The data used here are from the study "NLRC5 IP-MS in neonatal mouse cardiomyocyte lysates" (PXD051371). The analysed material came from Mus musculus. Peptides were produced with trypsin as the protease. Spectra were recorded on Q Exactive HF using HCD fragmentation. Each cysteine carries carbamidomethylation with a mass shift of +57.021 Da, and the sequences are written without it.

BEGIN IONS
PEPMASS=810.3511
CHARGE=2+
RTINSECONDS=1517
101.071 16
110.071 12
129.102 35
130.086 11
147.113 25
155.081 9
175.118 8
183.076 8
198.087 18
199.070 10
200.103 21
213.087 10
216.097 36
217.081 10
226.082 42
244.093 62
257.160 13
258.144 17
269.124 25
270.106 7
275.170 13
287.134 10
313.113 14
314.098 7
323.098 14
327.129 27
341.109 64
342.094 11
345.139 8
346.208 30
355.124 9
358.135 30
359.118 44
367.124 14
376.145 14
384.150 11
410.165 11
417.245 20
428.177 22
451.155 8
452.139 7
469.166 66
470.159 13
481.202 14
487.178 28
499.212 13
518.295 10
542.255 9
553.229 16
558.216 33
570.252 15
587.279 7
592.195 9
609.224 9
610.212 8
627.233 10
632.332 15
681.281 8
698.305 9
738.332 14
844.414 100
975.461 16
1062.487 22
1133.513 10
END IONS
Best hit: [Formyl]-NTDQASMPDNTAAQK, probability 0.80
Measured neutral mass: 1618.688 Da
Peak identities: 101.071 immonium Q; 129.102 y1-H2O; 130.086 y1-NH3; 147.113 y1; 199.070 int TD-H2O; 200.103 int QA; 213.087 int PD; 216.097 a2; 217.081 int TD; 226.082 b2-H2O; 244.093 b2; 257.160 y2-H2O; 258.144 y2-NH3; 269.124 int QAS-H2O; 275.170 y2; 287.134 int QAS; 327.129 int PDN; 341.109 b3-H2O; 342.094 b3-NH3; 345.139 int TDQ; 346.208 y3; 359.118 b3; 417.245 y4; 428.177 int PDNT; 469.166 b4-H2O; 487.178 b4; 499.212 int PDNTA; 518.295 y5; 558.216 b5; 570.252 int PDNTAA; 627.233 b6-H2O; 632.332 y6; 844.414 y8; 975.461 y9; 1062.487 y10; 1133.513 y11